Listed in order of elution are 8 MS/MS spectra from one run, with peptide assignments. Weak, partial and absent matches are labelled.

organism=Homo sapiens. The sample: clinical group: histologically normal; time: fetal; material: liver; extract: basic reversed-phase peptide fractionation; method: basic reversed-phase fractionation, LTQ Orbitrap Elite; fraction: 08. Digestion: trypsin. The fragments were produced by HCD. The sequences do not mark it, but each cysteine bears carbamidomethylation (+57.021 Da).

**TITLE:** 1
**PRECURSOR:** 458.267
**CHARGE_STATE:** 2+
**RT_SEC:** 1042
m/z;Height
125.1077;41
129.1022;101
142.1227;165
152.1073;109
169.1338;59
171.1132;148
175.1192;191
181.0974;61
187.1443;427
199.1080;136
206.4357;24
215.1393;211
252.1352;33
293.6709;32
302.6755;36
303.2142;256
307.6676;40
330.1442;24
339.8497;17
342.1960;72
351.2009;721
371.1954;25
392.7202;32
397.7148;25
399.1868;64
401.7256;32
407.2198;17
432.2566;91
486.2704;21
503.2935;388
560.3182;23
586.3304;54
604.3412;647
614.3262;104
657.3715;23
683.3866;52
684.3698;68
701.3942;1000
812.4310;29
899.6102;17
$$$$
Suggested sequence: LTPTAEKR
Confidence: very strong
Matched intensity: 85%
From protein: Histidine ammonia-lyase (HAL, P42357)
Taxon: Homo sapiens
Fragment ions: {"y6": 701.3942, "y6++": 351.2009, "y5": 604.3412, "a2": 187.1443, "y4": 503.2935, "y2": 303.2142, "b2": 215.1393, "y1": 175.1192, "TP-CO internal": 171.1132, "TP internal": 199.1080, "y3": 432.2566, "y6-H2O++": 342.1960, "y6-NH3": 684.3698, "PTAE internal": 399.1868, "TP-H2O internal": 181.0974, "y5-H2O": 586.3304, "y6-H2O": 683.3866, "y5++": 302.6755, "y7++": 401.7256, "y5-H2O++": 293.6709, "y7-H2O++": 392.7202, "TPTA internal": 371.1954, "y4-NH3": 486.2704}

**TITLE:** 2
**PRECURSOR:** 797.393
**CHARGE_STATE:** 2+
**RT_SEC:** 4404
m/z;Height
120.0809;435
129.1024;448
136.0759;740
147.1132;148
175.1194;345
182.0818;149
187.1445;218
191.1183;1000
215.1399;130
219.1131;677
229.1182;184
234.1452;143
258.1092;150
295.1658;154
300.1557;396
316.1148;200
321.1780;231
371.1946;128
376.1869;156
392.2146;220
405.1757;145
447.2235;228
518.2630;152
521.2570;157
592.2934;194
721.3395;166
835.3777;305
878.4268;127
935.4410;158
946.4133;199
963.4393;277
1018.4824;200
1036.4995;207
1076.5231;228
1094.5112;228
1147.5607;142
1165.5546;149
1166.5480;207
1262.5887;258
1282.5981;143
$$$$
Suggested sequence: AFLDALQNQ[+0.9840]AEASSK
Confidence: strong
Alternatives: AFLDALQN[+0.9840]QAEASSK, very weak
The doubt is over which residue is modified.
Matched intensity: 63%
From protein: Heat shock protein 75 kDa, mitochondrial (TRAP1, Q12931)
Taxon: Homo sapiens
Fragment ions, taking the likeliest candidate: {"a2": 191.1183, "b2": 219.1131, "y1-H2O": 129.1024, "F immonium": 120.0809, "LDA internal": 300.1557, "y8": 835.3777, "y9": 963.4393, "y12": 1262.5887, "y3": 321.1780, "b4": 447.2235, "y10": 1076.5231, "y4": 392.2146, "y9-NH3": 946.4133, "y6": 592.2934, "LD internal": 229.1182, "y7": 721.3395, "y5": 521.2570, "FLD internal": 376.1869, "b5": 518.2630, "y1": 147.1132, "y2": 234.1452, "y11": 1147.5607}

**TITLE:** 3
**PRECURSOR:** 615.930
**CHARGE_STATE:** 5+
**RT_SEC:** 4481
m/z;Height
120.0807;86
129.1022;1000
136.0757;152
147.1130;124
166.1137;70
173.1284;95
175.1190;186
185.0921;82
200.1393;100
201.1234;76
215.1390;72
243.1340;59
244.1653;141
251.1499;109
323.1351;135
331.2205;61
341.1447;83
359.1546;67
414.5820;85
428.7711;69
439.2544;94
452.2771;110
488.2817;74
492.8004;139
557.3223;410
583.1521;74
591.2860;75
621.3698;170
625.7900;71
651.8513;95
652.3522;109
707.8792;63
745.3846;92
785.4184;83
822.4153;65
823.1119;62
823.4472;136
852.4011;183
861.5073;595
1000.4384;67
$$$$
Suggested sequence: ETQLHLDDALRGQEDLKEQLAIVERR
Confidence: strong
Matched intensity: 35%
From protein: Myosin-8 (MYH8, P13535)
Taxon: Homo sapiens
Fragment ions: {"y9++": 557.3223, "y1": 175.1190, "b15-H2O++": 852.4011, "y10++": 621.3698, "y8++": 492.8004, "y21+++ 13C": 823.4472, "y11+++": 452.2771, "y10+++": 414.5820, "y20+++": 785.4184, "b3-H2O": 341.1447, "b5-H2O": 591.2860, "y2++": 166.1137, "y7++": 428.7711, "b3": 359.1546, "y21+++": 823.1119, "y2": 331.2205}

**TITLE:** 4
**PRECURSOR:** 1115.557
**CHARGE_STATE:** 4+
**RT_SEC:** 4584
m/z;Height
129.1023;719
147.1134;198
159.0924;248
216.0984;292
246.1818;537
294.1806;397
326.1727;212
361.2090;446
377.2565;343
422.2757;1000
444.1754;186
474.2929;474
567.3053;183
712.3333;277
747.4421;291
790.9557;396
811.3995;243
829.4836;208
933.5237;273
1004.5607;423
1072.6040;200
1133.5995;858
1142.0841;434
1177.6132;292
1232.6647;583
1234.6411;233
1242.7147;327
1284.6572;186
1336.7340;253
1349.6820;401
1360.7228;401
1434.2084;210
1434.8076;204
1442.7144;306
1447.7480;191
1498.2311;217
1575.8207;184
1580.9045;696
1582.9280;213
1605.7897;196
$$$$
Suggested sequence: KPPVPLDWAEVQSQGEETNASDQQNEPQLGLKDQQVLDVK with an M+1 precursor
Confidence: weak
Alternatives: KPPVPLDWAEVQSQGEETNASDQQN[+0.9840]EPQLGLKDQQVLDVK, very weak; KPPVPLDWAEVQSQGEETNASDQQ[+0.9840]NEPQLGLKDQQVLDVK, very weak; KPPVPLDWAEVQSQGEETNASDQ[+0.9840]QNEPQLGLKDQQVLDVK, very weak
From protein: SUMO-activating enzyme subunit 2 (UBA2, Q9UBT2)
Taxon: Homo sapiens
Fragment ions, taking the likeliest candidate: {"b4": 422.2757, "b10": 1133.5995, "y1-H2O": 129.1023, "y14": 1580.9045, "b11": 1232.6647, "y2": 246.1818, "y4": 474.2929, "y3": 361.2090, "b9": 1004.5607, "b12": 1360.7228, "PPV internal": 294.1806, "y14++": 790.9557, "y11": 1242.7147, "QS internal": 216.0984, "b7": 747.4421, "PLDWAE internal": 712.3333, "b8": 933.5237, "W immonium": 159.0924, "PLD internal": 326.1727, "y7": 829.4836, "y9": 1072.6040, "y1": 147.1134, "b13": 1447.7480, "QGEE internal": 444.1754, "y23++": 1284.6572, "b14": 1575.8207, "b10++": 567.3053}

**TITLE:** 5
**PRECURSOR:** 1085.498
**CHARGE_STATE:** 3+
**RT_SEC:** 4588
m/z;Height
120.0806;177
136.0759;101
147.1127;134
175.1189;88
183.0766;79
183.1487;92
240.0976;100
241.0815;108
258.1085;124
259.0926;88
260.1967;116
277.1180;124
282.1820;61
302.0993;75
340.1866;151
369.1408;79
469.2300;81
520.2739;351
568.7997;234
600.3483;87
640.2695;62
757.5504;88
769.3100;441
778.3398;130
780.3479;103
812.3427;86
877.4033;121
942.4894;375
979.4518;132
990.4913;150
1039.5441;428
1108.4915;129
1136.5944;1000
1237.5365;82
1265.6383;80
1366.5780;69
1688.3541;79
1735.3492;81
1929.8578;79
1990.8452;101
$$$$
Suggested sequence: TAHNDTEPIEEEQEAFFEPPPGQGEDVLK with an M+1 precursor
Confidence: strong
Matched intensity: 76%
From protein: Zinc finger protein 143 (ZNF143, P52747)
Taxon: Homo sapiens
Fragment ions: {"y11": 1136.5944, "b7": 769.3100, "y10": 1039.5441, "y9": 942.4894, "y10++": 520.2739, "y11++": 568.7997, "F immonium": 120.0806, "EPI internal": 340.1866, "y1": 147.1127, "b9": 979.4518, "b10": 1108.4915, "FE internal": 277.1180, "EQ internal": 258.1085, "y2": 260.1967, "EE-H2O internal": 241.0815, "EQ-H2O internal": 240.0976, "EE internal": 259.0926, "b14++": 812.3427, "b11": 1237.5365, "EPIE internal": 469.2300, "y12": 1265.6383, "GED internal": 302.0993, "b12": 1366.5780, "b6": 640.2695}

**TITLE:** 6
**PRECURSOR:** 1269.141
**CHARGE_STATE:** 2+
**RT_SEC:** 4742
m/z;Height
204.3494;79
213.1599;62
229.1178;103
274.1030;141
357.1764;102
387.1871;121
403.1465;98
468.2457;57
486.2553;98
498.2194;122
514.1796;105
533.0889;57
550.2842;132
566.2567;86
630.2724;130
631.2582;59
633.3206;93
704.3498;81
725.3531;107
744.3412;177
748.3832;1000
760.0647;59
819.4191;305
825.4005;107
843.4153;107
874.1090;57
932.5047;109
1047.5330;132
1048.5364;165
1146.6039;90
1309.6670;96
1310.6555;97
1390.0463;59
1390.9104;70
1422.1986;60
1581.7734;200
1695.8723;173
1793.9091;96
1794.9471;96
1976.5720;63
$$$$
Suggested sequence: VQ[+0.9840]ETGDIVISNAYVDLAPTSGTSAK
Confidence: strong
Alternatives: VQETGDIVISNAYVDLAPTSGTSAK with an M+1 precursor, very weak
Either deamidation, or the instrument picked a heavier isotope.
Matched intensity: 68%
From protein: Peroxisomal multifunctional enzyme type 2 (HSD17B4, P51659)
Taxon: Homo sapiens
Fragment ions, taking the likeliest candidate: {"y8": 748.3832, "y9": 819.4191, "y16": 1581.7734, "b7": 744.3412, "y11 13C": 1048.5364, "TGD internal": 274.1030, "y11": 1047.5330, "y6": 550.2842, "b5-H2O": 498.2194, "TGDI internal": 387.1871, "y10": 932.5047, "b8-H2O": 825.4005, "b8": 843.4153, "b2": 229.1178, "APTS internal": 357.1764, "ETGD internal": 403.1465, "y13": 1309.6670, "y7-H2O": 633.3206, "y12": 1146.6039, "IV internal": 213.1599, "b6": 631.2582}

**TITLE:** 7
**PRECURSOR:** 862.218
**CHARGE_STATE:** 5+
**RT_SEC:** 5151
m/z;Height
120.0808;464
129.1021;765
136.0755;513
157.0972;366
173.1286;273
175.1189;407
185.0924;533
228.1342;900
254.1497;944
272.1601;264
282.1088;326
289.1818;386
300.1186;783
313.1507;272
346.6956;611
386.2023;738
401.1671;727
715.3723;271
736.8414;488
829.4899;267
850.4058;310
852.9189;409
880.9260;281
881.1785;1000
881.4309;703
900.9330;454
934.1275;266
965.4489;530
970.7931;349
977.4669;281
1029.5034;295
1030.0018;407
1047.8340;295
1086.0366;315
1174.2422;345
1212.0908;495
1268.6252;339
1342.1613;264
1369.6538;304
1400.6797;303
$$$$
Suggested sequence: ASLNPSDTPPSVVNEDFLHDLKETNISYSQEADDRVFR with an M+1 precursor
Confidence: strong
Matched intensity: 67%
From protein: Alkyldihydroxyacetonephosphate synthase, peroxisomal (AGPS, O00116)
Taxon: Homo sapiens
Fragment ions: {"b3-H2O": 254.1497, "LN internal": 228.1342, "PSD internal": 300.1186, "b4": 386.2023, "PSDT internal": 401.1671, "y5++": 346.6956, "PS internal": 185.0924, "y16++": 965.4489, "Y immonium": 136.0755, "y20++": 1212.0908, "y12++": 736.8414, "F immonium": 120.0808, "y15++": 900.9330, "y1": 175.1189, "y17++ 13C": 1030.0018, "y4++": 289.1818, "PS-CO internal": 157.0972, "y30+++": 1174.2422, "y21++": 1268.6252, "PSD-H2O internal": 282.1088, "y18++": 1086.0366, "y14++": 850.4058, "y17++": 1029.5034, "b3": 272.1601, "y22++": 1342.1613}

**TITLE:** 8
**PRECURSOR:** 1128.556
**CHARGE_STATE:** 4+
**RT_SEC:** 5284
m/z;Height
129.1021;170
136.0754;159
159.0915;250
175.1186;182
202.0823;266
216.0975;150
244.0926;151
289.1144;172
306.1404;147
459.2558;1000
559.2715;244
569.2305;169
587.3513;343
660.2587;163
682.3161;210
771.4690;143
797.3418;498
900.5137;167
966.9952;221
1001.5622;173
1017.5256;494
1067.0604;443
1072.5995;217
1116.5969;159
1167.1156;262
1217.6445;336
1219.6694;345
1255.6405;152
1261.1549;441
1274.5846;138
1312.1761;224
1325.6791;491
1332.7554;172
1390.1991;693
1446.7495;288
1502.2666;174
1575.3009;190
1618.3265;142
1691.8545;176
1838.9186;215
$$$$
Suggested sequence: [+42.0106]-NREELDKYWSQQIEESTTVVTTQSAEVGAAETTLTELRR
Confidence: strong
Matched intensity: 47%
From protein: Keratin, type I cytoskeletal 18 (KRT18, P05783)
Taxon: Homo sapiens
Fragment ions: {"y26++": 1390.1991, "y19++": 1017.5256, "y25++": 1325.6791, "y20++": 1067.0604, "y24++": 1261.1549, "y23++": 1217.6445, "y27++": 1446.7495, "y22++": 1167.1156, "W immonium": 159.0915, "y18++": 966.9952, "b10++": 682.3161, "y1": 175.1186, "y28-NH3++": 1502.2666, "y21++": 1116.5969, "Y immonium": 136.0754, "SQ internal": 216.0975, "y30++": 1618.3265}